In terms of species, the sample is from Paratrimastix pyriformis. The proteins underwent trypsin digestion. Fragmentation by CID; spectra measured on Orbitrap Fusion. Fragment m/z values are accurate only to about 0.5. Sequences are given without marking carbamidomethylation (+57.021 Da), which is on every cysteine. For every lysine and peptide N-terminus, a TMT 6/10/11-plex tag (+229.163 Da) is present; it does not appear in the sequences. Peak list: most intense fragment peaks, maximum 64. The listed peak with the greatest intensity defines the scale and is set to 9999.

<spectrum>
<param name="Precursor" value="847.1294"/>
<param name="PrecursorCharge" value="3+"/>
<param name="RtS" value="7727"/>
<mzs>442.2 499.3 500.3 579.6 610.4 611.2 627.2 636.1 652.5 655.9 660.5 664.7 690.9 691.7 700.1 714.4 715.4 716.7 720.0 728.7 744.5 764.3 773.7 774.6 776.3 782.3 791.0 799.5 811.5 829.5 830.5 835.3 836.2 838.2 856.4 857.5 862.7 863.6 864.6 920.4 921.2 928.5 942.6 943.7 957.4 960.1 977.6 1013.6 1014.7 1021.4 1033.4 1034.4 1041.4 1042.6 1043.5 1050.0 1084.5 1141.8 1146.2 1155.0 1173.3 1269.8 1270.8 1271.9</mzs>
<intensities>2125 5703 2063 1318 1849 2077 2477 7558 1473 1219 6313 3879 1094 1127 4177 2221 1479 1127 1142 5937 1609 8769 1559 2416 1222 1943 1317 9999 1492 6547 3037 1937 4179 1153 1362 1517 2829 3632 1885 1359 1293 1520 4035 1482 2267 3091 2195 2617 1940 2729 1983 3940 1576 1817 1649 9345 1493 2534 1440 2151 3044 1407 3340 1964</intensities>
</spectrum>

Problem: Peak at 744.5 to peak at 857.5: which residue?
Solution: Peak-to-peak difference 113.0; matches leucine or isoleucine (L/I), residue mass 113.1.

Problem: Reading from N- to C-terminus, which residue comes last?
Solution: Arginine, symbol R.

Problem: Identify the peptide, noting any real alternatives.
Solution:
  VSGGTLLADNLGAGAAIDSQGPLGR, probability 0.99

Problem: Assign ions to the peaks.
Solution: y4 = 442.2 | y5 = 499.3 | y5 M+1 = 500.3 | y6-NH3 = 610.4 | b12^2 = 664.7 | b13^2 = 700.1 | y7 = 714.4 | b14^2 = 728.7 | b6 = 744.5 | b15^2 = 764.3 | b16^2 = 799.5 | y8-H2O = 811.5 | y8 = 829.5 | y8 M+1 = 830.5 | b17^2 = 856.4 | b7 = 857.5 | b8 = 928.5 | y9 = 942.6 | y9 M+1 = 943.7 | b19^2 = 957.4 | y10 = 1013.6 | y10 M+1 = 1014.7 | b20^2 = 1021.4 | y22^2 = 1034.4 | b21^2 = 1050.0 | y11 = 1084.5 | y12 = 1141.8 | b23^2 = 1155.0 | y14 = 1269.8 | b11 = 1270.8 | b11 M+1 = 1271.9

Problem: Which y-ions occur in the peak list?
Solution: y4, y5, y7, y8, y9, y10, y11, y12, y14 and y22.